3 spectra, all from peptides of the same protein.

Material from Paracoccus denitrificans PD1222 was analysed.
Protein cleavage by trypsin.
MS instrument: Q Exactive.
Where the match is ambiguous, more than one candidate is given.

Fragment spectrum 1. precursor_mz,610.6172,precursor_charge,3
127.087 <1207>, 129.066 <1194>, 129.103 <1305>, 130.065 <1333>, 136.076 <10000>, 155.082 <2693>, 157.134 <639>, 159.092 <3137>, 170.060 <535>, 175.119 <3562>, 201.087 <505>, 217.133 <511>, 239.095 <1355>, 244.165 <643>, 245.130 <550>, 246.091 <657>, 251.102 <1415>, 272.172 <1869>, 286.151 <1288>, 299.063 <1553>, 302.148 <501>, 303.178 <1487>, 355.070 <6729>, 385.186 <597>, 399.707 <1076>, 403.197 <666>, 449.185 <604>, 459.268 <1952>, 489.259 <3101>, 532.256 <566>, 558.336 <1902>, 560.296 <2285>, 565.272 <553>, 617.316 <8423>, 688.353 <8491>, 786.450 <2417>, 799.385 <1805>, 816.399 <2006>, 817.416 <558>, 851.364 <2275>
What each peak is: 127.087 a2 | 129.066 int AG | 136.076 immonium Y | 155.082 b2 | 159.092 immonium W | 175.119 y1 | 245.130 y3^2 | 286.151 y2-NH3 | 302.148 b3 | 303.178 y2 | 385.186 b4-H2O | 403.197 b4 | 449.185 int FWD | 489.259 y3 | 532.256 b5-H2O | 560.296 y4 | 617.316 y5 | 688.353 y6 | 799.385 y7-NH3 | 816.399 y7 | 851.364 b7
Call: GPFTFWDYQAGAWQR
How sure: very high

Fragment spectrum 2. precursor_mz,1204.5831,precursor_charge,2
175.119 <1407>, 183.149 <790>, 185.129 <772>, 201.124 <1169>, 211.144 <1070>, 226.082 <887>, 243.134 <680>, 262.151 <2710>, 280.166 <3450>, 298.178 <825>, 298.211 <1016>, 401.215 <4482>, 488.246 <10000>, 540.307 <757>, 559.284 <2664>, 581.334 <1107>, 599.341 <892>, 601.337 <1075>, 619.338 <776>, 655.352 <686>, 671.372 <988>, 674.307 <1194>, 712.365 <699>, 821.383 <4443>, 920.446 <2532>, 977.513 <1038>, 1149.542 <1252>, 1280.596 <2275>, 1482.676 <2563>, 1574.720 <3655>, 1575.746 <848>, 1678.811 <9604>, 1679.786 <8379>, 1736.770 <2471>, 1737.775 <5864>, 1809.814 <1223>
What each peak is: 175.119 y1 | 183.149 int IP-CO | 185.129 b2 | 211.144 int IP | 262.151 y2 | 298.211 b3 | 488.246 y4 | 581.334 b6-H2O | 599.341 b6 | 601.337 y5 | 712.365 b7-H2O | 977.513 y8 | 1149.542 y10 | 1280.596 y11 | 1482.676 y13 | 1678.811 y15 | 1809.814 y16
Call: ALLATEMPVAMMGDYNVIPESR
How sure: very high

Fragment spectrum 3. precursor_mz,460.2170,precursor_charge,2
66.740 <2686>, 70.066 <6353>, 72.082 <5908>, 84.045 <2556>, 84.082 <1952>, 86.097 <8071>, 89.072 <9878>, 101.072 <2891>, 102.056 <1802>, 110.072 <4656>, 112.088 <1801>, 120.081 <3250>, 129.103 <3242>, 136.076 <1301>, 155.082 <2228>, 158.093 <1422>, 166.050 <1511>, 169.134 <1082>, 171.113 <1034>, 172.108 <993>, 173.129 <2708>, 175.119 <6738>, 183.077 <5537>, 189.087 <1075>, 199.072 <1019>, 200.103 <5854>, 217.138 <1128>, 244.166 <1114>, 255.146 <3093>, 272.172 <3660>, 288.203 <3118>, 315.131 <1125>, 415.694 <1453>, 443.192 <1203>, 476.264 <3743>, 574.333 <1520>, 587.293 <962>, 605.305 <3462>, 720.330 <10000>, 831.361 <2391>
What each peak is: 70.066 immonium P | 84.045 immonium E-H2O | 101.072 immonium Q | 102.056 immonium E | 112.088 immonium R-NH3 | 120.081 immonium F | 158.093 y1-NH3 | 172.108 a2 | 175.119 y1 | 183.077 b2-NH3 | 200.103 b2 | 255.146 y2-NH3 | 272.172 y2 | 315.131 b3 | 415.694 y7-H2O^2 | 476.264 y4 | 587.293 y5-H2O | 605.305 y5 | 720.330 y6 | 831.361 y7-NH3
Call: AQDEGFPR
How sure: very high

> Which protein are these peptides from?
Exodeoxyribonuclease III (Pden_0929, A1B0J6).

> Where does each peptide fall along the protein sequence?
AQDEGFPR (37-44), ALLATEMPVAMMGDYNVIPESR (136-157), GPFTFWDYQAGAWQR (201-215).

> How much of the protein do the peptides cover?
45 out of 261 residues (17%).